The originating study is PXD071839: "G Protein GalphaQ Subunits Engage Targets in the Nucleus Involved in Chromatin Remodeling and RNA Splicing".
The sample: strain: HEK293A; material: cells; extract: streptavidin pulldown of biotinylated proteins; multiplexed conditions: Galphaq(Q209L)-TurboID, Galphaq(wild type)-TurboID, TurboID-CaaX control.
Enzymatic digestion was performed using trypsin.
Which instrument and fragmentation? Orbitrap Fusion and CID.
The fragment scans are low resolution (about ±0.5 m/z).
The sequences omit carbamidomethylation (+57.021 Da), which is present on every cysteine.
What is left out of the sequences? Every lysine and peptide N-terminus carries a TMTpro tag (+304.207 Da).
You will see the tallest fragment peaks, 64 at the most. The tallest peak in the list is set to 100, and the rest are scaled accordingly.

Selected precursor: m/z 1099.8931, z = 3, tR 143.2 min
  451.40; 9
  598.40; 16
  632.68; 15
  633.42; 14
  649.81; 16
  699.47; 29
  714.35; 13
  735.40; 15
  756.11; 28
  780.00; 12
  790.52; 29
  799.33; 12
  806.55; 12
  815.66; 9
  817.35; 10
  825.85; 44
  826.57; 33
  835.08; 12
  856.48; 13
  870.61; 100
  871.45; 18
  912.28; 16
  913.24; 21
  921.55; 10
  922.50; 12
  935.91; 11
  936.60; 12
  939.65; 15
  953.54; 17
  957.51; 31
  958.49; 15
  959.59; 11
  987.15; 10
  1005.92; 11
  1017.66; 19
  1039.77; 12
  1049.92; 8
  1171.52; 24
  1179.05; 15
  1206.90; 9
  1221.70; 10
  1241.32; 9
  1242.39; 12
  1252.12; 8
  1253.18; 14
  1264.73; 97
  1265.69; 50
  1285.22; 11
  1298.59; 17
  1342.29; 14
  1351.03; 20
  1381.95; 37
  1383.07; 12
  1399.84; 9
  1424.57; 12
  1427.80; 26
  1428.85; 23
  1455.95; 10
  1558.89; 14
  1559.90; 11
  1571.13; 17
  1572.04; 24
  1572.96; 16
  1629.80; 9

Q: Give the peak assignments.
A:
451.40  y1
598.40  y2
649.81  b9++
699.47  b10++
714.35  y9++
735.40  y3
756.11  b11++
780.00  y10++
790.52  b12-H2O++
799.33  b12++
806.55  y4
815.66  y11++
825.85  b13-H2O++
835.08  b13++
856.48  b5
870.61  b14++
935.91  b15++
953.54  y5
957.51  b6
958.49  b6 isotope
1017.66  b16++
1221.70  y19++
1264.73  y8
1265.69  y8 isotope
1298.59  b9
1427.80  y9
1558.89  y10
1559.90  y10 isotope
1629.80  y11

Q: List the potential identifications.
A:
1) HGEEVTPEDVLSAAMYPDVFAHFK - 0.99